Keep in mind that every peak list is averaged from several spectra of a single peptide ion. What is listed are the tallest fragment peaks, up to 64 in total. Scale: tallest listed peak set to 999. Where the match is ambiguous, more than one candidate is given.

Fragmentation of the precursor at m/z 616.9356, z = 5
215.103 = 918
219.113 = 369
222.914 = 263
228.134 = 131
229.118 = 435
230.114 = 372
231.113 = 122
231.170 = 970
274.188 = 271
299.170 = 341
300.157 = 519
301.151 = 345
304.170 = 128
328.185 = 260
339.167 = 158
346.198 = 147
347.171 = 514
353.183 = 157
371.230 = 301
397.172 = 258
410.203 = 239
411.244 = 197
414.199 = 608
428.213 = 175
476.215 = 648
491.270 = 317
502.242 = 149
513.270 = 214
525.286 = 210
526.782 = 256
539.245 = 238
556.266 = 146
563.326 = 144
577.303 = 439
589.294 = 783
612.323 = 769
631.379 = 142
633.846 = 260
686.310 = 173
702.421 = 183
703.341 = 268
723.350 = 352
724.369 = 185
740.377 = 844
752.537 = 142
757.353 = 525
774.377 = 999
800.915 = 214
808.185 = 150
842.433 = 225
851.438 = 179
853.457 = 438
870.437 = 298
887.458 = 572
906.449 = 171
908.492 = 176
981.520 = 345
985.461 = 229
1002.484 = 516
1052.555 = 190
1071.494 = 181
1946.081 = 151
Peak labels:
TAG internal 230.11
TAG internal isotope 231.11
y2 274.19
DAL internal 300.16
TAGA internal 301.15
b3 371.23
y3 411.24
y9++ 491.27
y4 525.29
y10++ 526.78
y11++ 577.30
y5 612.32
b5 631.38
y12++ 633.85
b6 702.42
y6-NH3 723.35
y6 740.38
b15++ 800.92
b16-H2O++ 842.43
b16++ 851.44
y7 853.46
y9 981.52
y10 1052.56
Peptide: KLEFLAADALREGADTLITAGAIQSNHVR [0.99]
Modifications: none | Formula: C134H222N40O43 | Explained intensity: 36% | Protein: D-cysteine desulfhydrase (dcyD, P76316) | Location: 54-82 | Residues the ladder does not order: K1-E3, F4-L5, A7-D15, G21-A22, V28-R29

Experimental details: The biological source of the sample is Escherichia coli. Which fragmentation method? HCD.